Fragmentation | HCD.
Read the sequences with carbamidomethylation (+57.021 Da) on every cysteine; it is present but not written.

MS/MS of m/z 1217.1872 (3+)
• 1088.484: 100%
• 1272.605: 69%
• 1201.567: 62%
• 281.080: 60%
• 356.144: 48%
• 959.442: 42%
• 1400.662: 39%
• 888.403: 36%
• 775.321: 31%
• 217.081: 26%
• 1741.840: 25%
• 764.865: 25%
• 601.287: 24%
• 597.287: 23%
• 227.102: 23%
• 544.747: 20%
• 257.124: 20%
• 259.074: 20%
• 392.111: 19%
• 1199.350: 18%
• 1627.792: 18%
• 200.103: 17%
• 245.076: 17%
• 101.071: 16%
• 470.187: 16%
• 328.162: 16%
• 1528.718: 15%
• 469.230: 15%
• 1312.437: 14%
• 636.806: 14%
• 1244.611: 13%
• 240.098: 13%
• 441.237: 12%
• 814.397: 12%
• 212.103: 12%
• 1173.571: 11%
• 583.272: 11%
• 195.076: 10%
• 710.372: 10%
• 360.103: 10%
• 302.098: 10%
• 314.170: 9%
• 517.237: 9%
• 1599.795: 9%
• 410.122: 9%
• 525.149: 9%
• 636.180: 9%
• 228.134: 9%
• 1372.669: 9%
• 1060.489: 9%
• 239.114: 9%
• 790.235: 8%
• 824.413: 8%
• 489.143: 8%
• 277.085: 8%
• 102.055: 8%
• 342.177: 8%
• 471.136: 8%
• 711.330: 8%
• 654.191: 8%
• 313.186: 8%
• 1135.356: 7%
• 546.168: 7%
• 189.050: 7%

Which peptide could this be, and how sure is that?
{"SDASREELAELAQQVNPEEIQLGEDEDEDEM[Oxidation]D": 0.99}

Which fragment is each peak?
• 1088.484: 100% b10
• 1272.605: 69% b12
• 1201.567: 62% b11
• 281.080: 60% y2
• 356.144: 48% int PEE
• 959.442: 42% b9
• 1400.662: 39% b13
• 888.403: 36% b8
• 775.321: 31% b7
• 217.081: 26% y2-CH4SO
• 1741.840: 25% b16
• 764.865: 25% b14^2
• 601.287: 24% b11^2
• 597.287: 23% int PEEIQ
• 227.102: 23% int PE
• 544.747: 20% b10^2
• 257.124: 20% int QQ
• 259.074: 20% int EM[Oxidation]-H2O
• 392.111: 19% y3-H2O
• 1199.350: 18% y10
• 1627.792: 18% b15
• 200.103: 17% int AQ
• 245.076: 17% int ED
• 101.071: 16% imm(Q)
• 470.187: 16% int NPEE
• 328.162: 16% int AQQ
• 1528.718: 15% b14
• 469.230: 15% int PEEI
• 1312.437: 14% y11
• 636.806: 14% b12^2
• 1244.611: 13% a12
• 240.098: 13% ?
• 441.237: 12% ?
• 814.397: 12% b15^2
• 212.103: 12% int NP
• 1173.571: 11% a11
• 583.272: 11% ?
• 195.076: 10% ?
• 710.372: 10% int PEEIQL
• 360.103: 10% int DED
• 302.098: 10% int GED
• 314.170: 9% int ELA
• 517.237: 9% b5
• 1599.795: 9% a15
• 410.122: 9% y3
• 525.149: 9% y4
• 636.180: 9% y5-H2O
• 228.134: 9% int QV
• 1372.669: 9% a13
• 1060.489: 9% a10
• 239.114: 9% ?
• 790.235: 8% ?
• 824.413: 8% ?
• 489.143: 8% int EDED
• 277.085: 8% int EM[Oxidation]
• 102.055: 8% imm(E)
• 342.177: 8% int QVN
• 471.136: 8% ?
• 711.330: 8% ?
• 654.191: 8% y5
• 313.186: 8% int LAQ
• 1135.356: 7% y10-CH4SO
• 546.168: 7% ?
• 189.050: 7% ?